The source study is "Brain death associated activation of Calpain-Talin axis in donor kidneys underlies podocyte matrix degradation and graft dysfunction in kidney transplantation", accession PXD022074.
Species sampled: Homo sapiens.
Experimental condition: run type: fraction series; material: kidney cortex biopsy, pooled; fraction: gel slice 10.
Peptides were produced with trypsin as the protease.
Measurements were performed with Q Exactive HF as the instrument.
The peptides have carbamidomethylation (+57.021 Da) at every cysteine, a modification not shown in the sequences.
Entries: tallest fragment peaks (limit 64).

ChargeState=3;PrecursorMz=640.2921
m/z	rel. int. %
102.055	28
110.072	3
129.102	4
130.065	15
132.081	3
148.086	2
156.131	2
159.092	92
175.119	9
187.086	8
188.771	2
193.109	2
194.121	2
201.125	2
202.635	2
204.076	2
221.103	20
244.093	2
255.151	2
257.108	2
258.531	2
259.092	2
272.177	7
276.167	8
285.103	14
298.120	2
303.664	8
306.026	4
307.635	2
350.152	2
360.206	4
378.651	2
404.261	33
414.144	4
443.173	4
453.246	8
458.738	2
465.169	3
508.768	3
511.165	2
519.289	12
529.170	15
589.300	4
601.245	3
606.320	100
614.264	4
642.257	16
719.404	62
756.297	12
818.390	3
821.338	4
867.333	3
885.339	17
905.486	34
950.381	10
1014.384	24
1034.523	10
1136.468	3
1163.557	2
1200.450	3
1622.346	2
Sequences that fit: {"M[+15.9949]HEDINEEWISDKTR": "99%"}
Modified residues: oxidation on M1
Intensity explained: 90%
Bond coverage: 13 of 14
From protein: NADH-ubiquinone oxidoreductase 75 kDa subunit, mitochondrial (NDUFS1, P28331)
Protein positions: 277-291
Order not fixed by the main ion series: M1-H2
Peaks accounted for:
606.320 → y5
159.092 → imm W
719.404 → y6
905.486 → y7
404.261 → y3
102.055 → imm E
1014.384 → b8
221.103 → b2-CH4SO
885.339 → b7
642.257 → b5
529.170 → b4
285.103 → b2
519.289 → y4
756.297 → b6
1034.523 → y8
950.381 → b8-CH4SO
175.119 → y1
303.664 → y5++
276.167 → y2
453.246 → y7++
614.264 → a5
360.206 → y6++
414.144 → b3
443.173 → b7++
589.300 → y5-NH3
821.338 → b7-CH4SO
508.768 → y8-H2O++
1200.450 → b9
110.072 → imm H
465.169 → b4-CH4SO
1136.468 → b9-CH4SO
867.333 → b7-H2O
1163.557 → y9
202.635 → y3++
201.125 → int IS
244.093 → int NE
378.651 → b6++
194.121 → y3-NH3++
259.092 → int EE
257.108 → a2
511.165 → b4-H2O